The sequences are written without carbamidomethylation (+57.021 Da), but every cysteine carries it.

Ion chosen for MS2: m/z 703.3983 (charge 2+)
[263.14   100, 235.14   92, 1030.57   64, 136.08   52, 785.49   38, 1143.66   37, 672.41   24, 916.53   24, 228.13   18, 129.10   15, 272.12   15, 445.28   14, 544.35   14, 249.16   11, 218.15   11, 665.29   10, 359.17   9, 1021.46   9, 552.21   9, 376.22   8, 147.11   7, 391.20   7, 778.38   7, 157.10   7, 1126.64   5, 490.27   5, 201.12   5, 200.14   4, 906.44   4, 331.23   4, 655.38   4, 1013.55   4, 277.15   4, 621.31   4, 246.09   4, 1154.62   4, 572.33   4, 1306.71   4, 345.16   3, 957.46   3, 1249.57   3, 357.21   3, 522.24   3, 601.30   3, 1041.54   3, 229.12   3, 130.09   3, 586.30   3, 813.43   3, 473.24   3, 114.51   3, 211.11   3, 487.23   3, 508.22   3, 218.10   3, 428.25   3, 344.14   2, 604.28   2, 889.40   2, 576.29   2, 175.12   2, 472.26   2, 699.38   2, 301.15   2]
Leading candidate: VYINMLQVNLAK
ID confidence: firm
Other possibilities: -
Mods: none | Monoisotopic mass: 1404.7799 Da | Error: +1.5 ppm | Share of listed intensity explained: 84% | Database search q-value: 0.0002 | Neutral mass: 1404.782 Da | Order not fixed by the main ion series: none
Interpreted peaks:
[263.14   100 = b2, 235.14   92 = a2, 1030.57   64 = y9, 136.08   52 = Imm-Y, 785.49   38 = y7, 1143.66   37 = y10, 672.41   24 = y6, 916.53   24 = y8, 228.13   18 = internal-IN, 129.10   15 = y1-H2O, 272.12   15 = ?, 445.28   14 = y4, 544.35   14 = y5, 249.16   11 = internal-YI-CO, 218.15   11 = y2, 665.29   10 = ?, 359.17   9 = internal-INM, 1021.46   9 = ?, 552.21   9 = ?, 376.22   8 = b3, 147.11   7 = y1, 391.20   7 = internal-YIN, 778.38   7 = ?, 157.10   7 = ?, 1126.64   5 = y10-NH3, 490.27   5 = b4, 201.12   5 = y2-NH3, 200.14   4 = y2-H2O, 906.44   4 = ?, 331.23   4 = y3, 655.38   4 = y6-NH3, 1013.55   4 = y9-NH3, 277.15   4 = internal-YI, 621.31   4 = b5, 246.09   4 = internal-NM, 1154.62   4 = ?, 572.33   4 = y10 2+, 1306.71   4 = y11, 345.16   3 = ?, 957.46   3 = ?, 1249.57   3 = ?, 357.21   3 = ?, 522.24   3 = internal-YINM, 601.30   3 = ?, 1041.54   3 = ?, 229.12   3 = ?, 130.09   3 = y1-NH3, 586.30   3 = ?, 813.43   3 = ?, 473.24   3 = b4-NH3, 114.51   3 = ?, 211.11   3 = ?, 487.23   3 = internal-NMLQ, 508.22   3 = ?, 218.10   3 = internal-NM-CO, 428.25   3 = y4-NH3, 344.14   2 = ?, 604.28   2 = b5-NH3, 889.40   2 = ?, 576.29   2 = ?, 175.12   2 = ?, 472.26   2 = b4-H2O, 699.38   2 = ?, 301.15   2 = ?]
Looks chimeric with: GVDLDQLLDM[Oxidation]DR, charge 2, m/z 703.34; its peaks: 157.10 is b2; 175.12 is y1; 272.12 is b3; 552.21 is y4; 665.29 is y5; 778.38 is y6; 906.44 is y7; 1021.46 is y8; 1249.57 is y10

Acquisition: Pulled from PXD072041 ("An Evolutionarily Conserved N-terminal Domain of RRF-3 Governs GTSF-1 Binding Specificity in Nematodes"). The study's record names Caenorhabditis briggsae and Pristionchus pacificus. Conditions of this sample: material: whole animals (gravid adults); genotype: wild type; treatment: IgG control (rabbit IgG); time: adult; extract: immunoprecipitation. Proteolysis: trypsin. Acquisition: HCD on Q Exactive Plus.